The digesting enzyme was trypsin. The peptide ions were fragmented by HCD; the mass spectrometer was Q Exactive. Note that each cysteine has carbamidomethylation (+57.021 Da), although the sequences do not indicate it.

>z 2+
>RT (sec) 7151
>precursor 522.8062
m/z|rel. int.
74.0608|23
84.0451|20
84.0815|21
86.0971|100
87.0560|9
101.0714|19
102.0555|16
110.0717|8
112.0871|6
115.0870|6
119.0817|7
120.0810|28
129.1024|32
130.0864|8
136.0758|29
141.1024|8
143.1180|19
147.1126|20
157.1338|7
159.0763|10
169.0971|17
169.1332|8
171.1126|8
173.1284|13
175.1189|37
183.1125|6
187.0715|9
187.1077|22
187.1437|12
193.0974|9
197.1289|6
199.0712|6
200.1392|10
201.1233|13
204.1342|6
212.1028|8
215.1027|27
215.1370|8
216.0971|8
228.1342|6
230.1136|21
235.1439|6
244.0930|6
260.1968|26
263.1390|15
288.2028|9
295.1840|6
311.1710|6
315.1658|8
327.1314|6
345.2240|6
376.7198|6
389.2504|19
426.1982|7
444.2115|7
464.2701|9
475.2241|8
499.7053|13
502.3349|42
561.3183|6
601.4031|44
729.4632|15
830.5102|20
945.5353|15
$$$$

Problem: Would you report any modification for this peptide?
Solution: No modifications to list.

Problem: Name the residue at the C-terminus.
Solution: R, arginine.

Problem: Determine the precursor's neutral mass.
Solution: Applying (m/z − 1.00728) × 2 yields 1043.598 Da.

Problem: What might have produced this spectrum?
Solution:
- VDTQVLTLR: 0.99

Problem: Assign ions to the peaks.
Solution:
immonium T	74.06
immonium Q-NH3	84.05
immonium L/I	86.10
immonium Q	101.07
immonium R-NH3	112.09
y1	175.12
a2	187.11
b2	215.10
y2	288.20
y3	389.25
b4-H2O	426.20
b4	444.21
y8-H2O²⁺	464.27
y4	502.33
y5	601.40
y6	729.46
y7	830.51
y8	945.54

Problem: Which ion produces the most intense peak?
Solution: m/z 86.0971, ion immonium L/I, the immonium ion of leucine or isoleucine.

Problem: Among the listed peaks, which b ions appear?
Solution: b2 and b4.

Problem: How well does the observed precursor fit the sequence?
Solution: That is an error of +0.3 ppm, since the calculated m/z is 522.8060.

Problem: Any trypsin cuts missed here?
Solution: No, none.